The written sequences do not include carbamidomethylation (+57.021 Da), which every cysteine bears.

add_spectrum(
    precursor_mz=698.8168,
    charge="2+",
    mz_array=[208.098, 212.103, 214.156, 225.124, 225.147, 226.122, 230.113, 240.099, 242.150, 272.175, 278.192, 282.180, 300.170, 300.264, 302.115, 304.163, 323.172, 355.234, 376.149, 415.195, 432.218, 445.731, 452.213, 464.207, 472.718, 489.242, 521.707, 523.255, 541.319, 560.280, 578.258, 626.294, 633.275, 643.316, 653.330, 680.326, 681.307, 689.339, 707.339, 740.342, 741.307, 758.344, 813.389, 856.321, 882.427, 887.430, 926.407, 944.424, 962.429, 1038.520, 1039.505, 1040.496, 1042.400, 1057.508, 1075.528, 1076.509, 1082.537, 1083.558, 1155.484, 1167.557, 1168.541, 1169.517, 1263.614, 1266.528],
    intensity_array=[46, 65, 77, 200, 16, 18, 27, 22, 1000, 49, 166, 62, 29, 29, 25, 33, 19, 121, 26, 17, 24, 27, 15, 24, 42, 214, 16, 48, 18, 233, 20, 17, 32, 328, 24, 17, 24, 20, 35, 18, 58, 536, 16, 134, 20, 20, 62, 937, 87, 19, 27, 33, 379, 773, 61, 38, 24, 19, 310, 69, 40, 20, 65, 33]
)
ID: LQIWDT[Phospho]AGQER (prob. 65%) or LQLWDT[Phospho]AGQER (prob. 10%) or IQLWDT[Phospho]AGQER (prob. 10%) or IQIWDT[Phospho]AGQER (prob. 10%)
The sequence fits with Ile and with Leu.
Observed mass: 1395.619 Da
Assigned peaks (best match): 304.163 [y(2)], 432.218 [y(3)], 489.242 [y(4)], 560.280 [y(5)], 856.321 [y(7)], 1042.400 [y(8)], 521.707 [y(8)(2+)], 1155.484 [y(9)], 242.150 [b(2)], 355.234 [b(3)], 541.319 [b(4)], 415.195 [y(3)-NH3], 643.316 [y(6)-H3PO4], 758.344 [y(7)-H3PO4], 944.424 [y(8)-H3PO4], 472.718 [y(8)-H3PO4(2+)], 1057.508 [y(9)-H3PO4], 1266.528 [y(10)-NH3], 633.275 [y(10)-H2O(2+)], 225.124 [b(2)-NH3], 214.156 [a(2)], 272.175 [internal-IW-CO], 300.170 [internal-IW], 302.115 [internal-WD]

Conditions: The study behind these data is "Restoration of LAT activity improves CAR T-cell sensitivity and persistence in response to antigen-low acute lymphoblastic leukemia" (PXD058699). This one is from Homo sapiens. Protein cleavage by trypsin. Acquired on Q Exactive HF-X. Charge deconvolution was applied to those fragments whose charge was readable.